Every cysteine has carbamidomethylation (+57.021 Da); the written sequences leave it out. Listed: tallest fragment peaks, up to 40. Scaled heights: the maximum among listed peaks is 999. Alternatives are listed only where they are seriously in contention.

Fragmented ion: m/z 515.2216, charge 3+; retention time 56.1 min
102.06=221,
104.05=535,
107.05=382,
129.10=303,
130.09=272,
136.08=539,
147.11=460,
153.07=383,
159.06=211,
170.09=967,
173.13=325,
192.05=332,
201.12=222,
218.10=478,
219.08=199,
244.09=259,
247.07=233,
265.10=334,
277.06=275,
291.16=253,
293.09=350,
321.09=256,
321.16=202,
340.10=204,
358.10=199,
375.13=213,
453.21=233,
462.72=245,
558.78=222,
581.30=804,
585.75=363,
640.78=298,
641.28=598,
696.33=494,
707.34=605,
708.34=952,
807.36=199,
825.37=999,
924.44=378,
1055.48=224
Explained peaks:
ion	m/z
y1	147.11
y4	581.30
y4++	291.16
y5	696.33
y6	825.37
y7	924.44
y7++	462.72
y8	1055.48
y9++	585.75
y1-H2O	129.10
y1-NH3	130.09
y6-H2O	807.36
y10-H2O++	640.78
y10-NH3++	641.28
a2	218.10
DM-CO internal	219.08
QD internal	244.09
DM internal	247.07
MQD internal	375.13
imm(E)	102.06
imm(M)	104.05
imm(Y)	136.08
Top hit: NMQDMVEDYRN[Deamidated]K - 0.99
PTMs: deamidation on N11
Chemical formula: C62H98N18O24S2
Share of listed intensity explained: 56%
Backbone bonds with an ion: 7 of 11
Protein's organism: Homo sapiens
Precursor neutral mass: 1542.643 Da
Order not fixed by the main ion series: N1-Q3, Y9-N11

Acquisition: The sample originates from Homo sapiens. The sample: method: Q Exactive, LC-MS/MS. Proteins were digested with trypsin. Ion dissociation was performed by HCD.